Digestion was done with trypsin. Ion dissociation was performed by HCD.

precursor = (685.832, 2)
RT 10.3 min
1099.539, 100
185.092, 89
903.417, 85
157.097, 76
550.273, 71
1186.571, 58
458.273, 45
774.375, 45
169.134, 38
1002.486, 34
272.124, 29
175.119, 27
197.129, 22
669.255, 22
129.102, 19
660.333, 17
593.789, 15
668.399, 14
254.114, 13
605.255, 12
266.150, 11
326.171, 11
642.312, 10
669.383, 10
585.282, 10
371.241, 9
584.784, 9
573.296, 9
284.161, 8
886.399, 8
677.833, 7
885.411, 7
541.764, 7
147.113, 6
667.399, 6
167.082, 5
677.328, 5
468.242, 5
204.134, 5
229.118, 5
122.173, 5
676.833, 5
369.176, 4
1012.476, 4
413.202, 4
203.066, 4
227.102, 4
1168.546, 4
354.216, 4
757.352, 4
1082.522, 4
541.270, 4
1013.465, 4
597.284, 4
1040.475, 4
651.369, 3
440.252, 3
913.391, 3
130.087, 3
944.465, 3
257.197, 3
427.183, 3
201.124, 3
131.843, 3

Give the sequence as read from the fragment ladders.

Precursor neutral mass is 1369.649 Da (m/z 685.832, charge state 2+).

Reading from the C-terminal end, the y series starts at water plus a proton (19.018):
y1 175.119: +156.101 = R
y3 371.241: +196.122 = a gap, perhaps P + V
y4 458.273: +87.032 = S
y5 573.296: +115.023 = D
y6 660.333: +87.037 = S
y7 774.375: +114.042 = N
y8 903.417: +129.042 = E
y9 1002.486: +99.069 = V
y10 1099.539: +97.053 = P
y11 1186.571: +87.032 = S
What remains between the final y ion and the whole peptide (MH+)? 184.09 = a gap, perhaps P + S

b-ion ladder, read starting at the N-terminus, from a single proton (1.007):
b2 185.092: +184.085 = a gap, perhaps P + S
b3 272.124: +87.032 = S
b4 369.176: +97.052 = P
b5 468.242: +99.066 = V
b6 597.284: +129.042 = E
b 913.391: +316.107 = a stretch that the mass alone does not identify

That gives {184.085}SPVENSDS{196.122}R; these steps do not settle the rest.

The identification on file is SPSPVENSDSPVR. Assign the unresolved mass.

SP weighs 184.085, for the gap of 184.085.
PV weighs 196.121, for the gap of 196.122.
Calculated mass 1369.647 Da; observed 1369.649 Da.

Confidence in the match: 0.99
Peak assignments: 157.097 (a2+) | 167.082 (b2-H2O+) | 169.134 (internal PV-CO) | 175.119 (y1+) | 185.092 (b2+) | 197.129 (internal PV) | 201.124 (internal VE-CO) | 203.066 (internal SD) | 229.118 (internal VE) | 254.114 (b3-H2O+) | 266.150 (internal SPV-H2O) | 272.124 (b3+) | 284.161 (internal SPV) | 326.171 (internal PVE) | 354.216 (y3-NH3+) | 369.176 (b4+) | 371.241 (y3+) | 413.202 (internal SPVE) | 440.252 (a5+) | 458.273 (y4+) | 468.242 (b5+) | 541.270 (y10-H2O++) | 541.764 (y10-NH3++) | 550.273 (y10++) | 573.296 (y5+) | 584.784 (y11-H2O++) | 585.282 (y11-H2O++ isotope) | 593.789 (y11++) | 597.284 (b6+) | 642.312 (y12++) | 660.333 (y6+) | 757.352 (y7-NH3+) | 774.375 (y7+) | 885.411 (y8-H2O+) | 886.399 (y8-NH3+) | 903.417 (y8+) | 913.391 (b9+) | 1002.486 (y9+) | 1082.522 (y10-NH3+) | 1099.539 (y10+) | 1186.571 (y11+)